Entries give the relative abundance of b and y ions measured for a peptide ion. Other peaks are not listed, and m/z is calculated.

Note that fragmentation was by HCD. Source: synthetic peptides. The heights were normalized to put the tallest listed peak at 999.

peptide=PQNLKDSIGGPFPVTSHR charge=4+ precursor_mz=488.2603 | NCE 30
• 175.119,110 "y1"
• 226.119,136 "b2"
• 312.178,40 "y2"
• 340.162,53 "b3"
• 348.687,518 "b6 2+"
• 348.693,518 "y6 2+"
• 392.203,59 "b7 2+"
• 399.210,210 "y3"
• 453.246,98 "b4"
• 470.754,46 "y8 2+"
• 500.258,999 "y4"
• 505.767,394 "b10 2+"
• 527.775,70 "y10 2+"
• 554.293,126 "b11 2+"
• 599.326,383 "y5"
• 627.828,236 "b12 2+"
• 627.833,236 "y12 2+"
• 696.367,669 "b6"
• 696.379,669 "y6"
• 843.447,46 "y7"
• 1010.527,47 "b10"

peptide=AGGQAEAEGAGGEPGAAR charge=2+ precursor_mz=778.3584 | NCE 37
• 129.066,125 "b2"
• 175.119,185 "y1"
• 186.087,311 "b3"
• 246.156,48 "y2"
• 314.146,295 "b4"
• 317.193,25 "y3"
• 374.215,24 "y4"
• 385.183,134 "b5"
• 471.267,999 "y5"
• 486.231,22 "y11 2+"
• 514.226,79 "b6"
• 585.263,42 "b7"
• 600.310,33 "y6"
• 657.331,115 "y7"
• 714.353,434 "y8"
• 771.327,9 "b9"
• 785.390,186 "y9"
• 842.411,867 "y10"
• 971.454,481 "y11"
• 1042.491,624 "y12"
• 1171.534,320 "y13"
• 1242.571,263 "y14"

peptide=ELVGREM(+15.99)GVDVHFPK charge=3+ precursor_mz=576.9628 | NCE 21
• 147.113,15 "y1"
• 243.134,296 "b2"
• 244.166,58 "y2"
• 314.184,49 "y5 2+"
• 342.202,18 "b3"
• 371.698,17 "y6 2+"
• 391.234,21 "y3"
• 494.250,19 "b9 2+"
• 528.293,39 "y4"
• 587.782,14 "y10 2+"
• 627.361,18 "y5"
• 669.827,22 "b12 2+"
• 694.343,602 "y12 2+"
• 742.388,205 "y6"
• 743.877,999 "y13 2+"
• 898.478,19 "y8"

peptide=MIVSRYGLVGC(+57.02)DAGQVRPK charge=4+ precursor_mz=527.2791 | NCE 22
• 147.113,6 "y1"
• 244.166,6 "y2"
• 245.132,120 "b2"
• 344.200,10 "b3"
• 378.230,22 "y7 2+"
• 396.205,8 "y11 3+"
• 400.267,6 "y3"
• 433.899,6 "y12 3+"
• 435.743,5 "y8 2+"
• 460.755,5 "b8 2+"
• 499.335,7 "y4"
• 544.269,58 "y10 2+"
• 559.295,4 "y15 3+"
• 587.333,4 "b5"
• 588.305,96 "y16 3+"
• 593.803,27 "y11 2+"
• 621.328,875 "y17 3+"
• 621.650,999 "b17 3+"
• 650.346,20 "y12 2+"
• 654.001,9 "b18 3+"
• 659.023,220 "y18 3+"
• 678.856,5 "y13 2+"
• 684.415,14 "y6"
• 711.847,5 "b13 2+"
• 760.388,6 "y14 2+"
• 807.418,7 "b7"
• 920.502,8 "b8"

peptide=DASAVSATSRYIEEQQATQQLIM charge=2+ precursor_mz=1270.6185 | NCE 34
• 187.071,150 "b2"
• 263.142,152 "y2"
• 274.103,152 "b3"
• 345.140,621 "b4"
• 444.209,322 "b5"
• 868.908,322 "b16 2+"
• 904.427,512 "b17 2+"
• 946.459,538 "b10"
• 954.950,125 "b18 2+"
• 1083.009,350 "b20 2+"
• 1109.522,389 "b11"
• 1139.551,409 "b21 2+"
• 1222.606,999 "b12"
• 1351.649,501 "b13"
• 1480.691,357 "b14"

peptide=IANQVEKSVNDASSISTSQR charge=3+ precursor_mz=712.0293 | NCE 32
• 175.119,62 "y1"
• 185.128,183 "b2"
• 299.171,95 "b3"
• 303.178,35 "y2"
• 390.210,107 "y3"
• 427.230,144 "b4"
• 491.257,211 "y4"
• 526.298,85 "b5"
• 578.289,999 "y5"
• 599.807,91 "b11 2+"
• 635.325,37 "b12 2+"
• 655.341,47 "b6"
• 691.373,347 "y6"
• 740.374,92 "y14 2+"
• 778.405,426 "y7"
• 783.436,16 "b7"
• 804.895,118 "y15 2+"
• 854.429,96 "y16 2+"
• 865.437,701 "y8"
• 870.468,52 "b8"
• 918.458,60 "y17 2+"
• 936.474,202 "y9"
• 969.536,30 "b9"
• 975.480,92 "y18 2+"
• 1010.998,75 "y19 2+"
• 1051.501,128 "y10"
• 1165.544,141 "y11"
• 1198.606,21 "b11"
• 1264.613,34 "y12"
• 1351.645,92 "y13"

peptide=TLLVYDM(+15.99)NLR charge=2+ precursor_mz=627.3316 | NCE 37
• 175.119,110 "y1"
• 215.139,999 "b2"
• 288.203,36 "y2"
• 328.223,247 "b3"
• 402.246,39 "y3"
• 414.189,16 "y6 2+"
• 427.292,11 "b4"
• 549.281,113 "y4"
• 664.308,140 "y5"
• 827.372,382 "y6"
• 926.440,180 "y7"
• 1039.524,116 "y8"

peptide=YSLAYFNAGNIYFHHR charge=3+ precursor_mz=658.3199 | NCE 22
• 175.119,22 "y1"
• 251.103,183 "b2"
• 312.178,18 "y2"
• 364.187,87 "b3"
• 435.224,115 "b4"
• 596.305,27 "y4"
• 598.287,27 "b5"
• 614.802,166 "y10 2+"
• 688.336,574 "y11 2+"
• 759.369,30 "y5"
• 769.868,995 "y12 2+"
• 805.387,999 "y13 2+"
• 861.929,693 "y14 2+"
• 905.445,329 "y15 2+"